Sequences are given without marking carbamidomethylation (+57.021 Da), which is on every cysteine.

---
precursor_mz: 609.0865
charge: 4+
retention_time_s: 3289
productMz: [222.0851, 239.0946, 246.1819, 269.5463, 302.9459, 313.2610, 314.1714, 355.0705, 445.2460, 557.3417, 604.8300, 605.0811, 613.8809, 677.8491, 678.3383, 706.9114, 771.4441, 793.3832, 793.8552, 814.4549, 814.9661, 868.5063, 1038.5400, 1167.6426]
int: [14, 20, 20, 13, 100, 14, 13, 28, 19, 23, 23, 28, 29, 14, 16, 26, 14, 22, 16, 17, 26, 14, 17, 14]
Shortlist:
* GSKKNYQSQADIPIRSPFGIVK - 60%
Ions assigned: y2 = 246.1819, y10++ = 557.3417, precursor-NH3++++ = 604.8300, precursor-NH3++++ isotope = 605.0811, y11++ = 613.8809, y13++ = 706.9114, y15++ = 814.4549

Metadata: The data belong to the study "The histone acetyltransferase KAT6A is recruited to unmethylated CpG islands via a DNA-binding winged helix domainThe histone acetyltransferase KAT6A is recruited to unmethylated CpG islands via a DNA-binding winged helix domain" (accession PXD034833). Species: Homo sapiens. Cleaved with trypsin. Which instrument and fragmentation? Q Exactive HF and HCD.